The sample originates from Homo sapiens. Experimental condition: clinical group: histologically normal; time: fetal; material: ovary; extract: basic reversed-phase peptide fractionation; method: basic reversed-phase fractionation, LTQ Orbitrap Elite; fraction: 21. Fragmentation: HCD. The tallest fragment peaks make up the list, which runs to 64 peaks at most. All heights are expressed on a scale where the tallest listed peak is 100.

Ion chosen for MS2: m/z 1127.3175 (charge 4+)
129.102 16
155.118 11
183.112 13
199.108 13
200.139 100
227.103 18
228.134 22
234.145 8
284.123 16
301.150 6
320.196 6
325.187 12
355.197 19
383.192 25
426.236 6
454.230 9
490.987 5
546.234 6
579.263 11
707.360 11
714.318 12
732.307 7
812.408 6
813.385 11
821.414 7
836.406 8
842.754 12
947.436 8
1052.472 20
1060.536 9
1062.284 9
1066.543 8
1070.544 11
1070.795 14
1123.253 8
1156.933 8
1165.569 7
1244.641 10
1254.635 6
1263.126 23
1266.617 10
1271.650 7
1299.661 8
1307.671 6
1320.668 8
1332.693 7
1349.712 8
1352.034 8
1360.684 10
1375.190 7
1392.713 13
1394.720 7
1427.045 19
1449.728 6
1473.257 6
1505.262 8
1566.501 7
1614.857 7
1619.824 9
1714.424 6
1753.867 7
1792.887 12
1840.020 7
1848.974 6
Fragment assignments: 234.145 = y(2) +KS, 579.263 = y(5) +EES, 707.360 = y(6) +K, 836.406 = y(7) +E, 1052.472 = y(9) +SE, 1165.569 = y(10) +L, 1266.617 = y(11) +T, 1263.126 = y(21)++, 1299.661 = y(33)+++, 1332.693 = y(34)+++ +V, 1394.720 = y(36)+++ +EG, 1427.045 = y(37)+++ +P, 1070.544 = y(37)++++, 228.134 = b(2) +NL, 325.187 = b(3) +P, 454.230 = b(4) +E, 812.408 = b(8), 947.436 = y(8)-H2O, 1254.635 = y(21)-NH3++, 1375.190 = y(23)-NH3++, 1349.712 = b(24)-NH3++, 200.139 = a(2), 426.236 = a(4), 199.108 = internal-PE-CO, 227.103 = internal-PE, 284.123 = internal-PEG, 355.197 = internal-KEP, 383.192 = internal-PEGV, 1070.795 = y(37)++++ M+1
Match: NLPEGVAMEVTKTQLEQLPEHIKEPIWETLSEEKEESKS (confidence 0.90)
Chemical formula: C197H317N49O69S; Intensity explained: 59%; Cleavages seen: 14 of 38; Source protein: Small ribosomal subunit protein uS10m (MRPS10, P82664); Organism: Homo sapiens; Measured neutral mass: 4505.241 Da; Residues the ladder does not order: N1-L2, A7-M8, E9-L18, P19-E28, S31-E32, E35-S37, K38-S39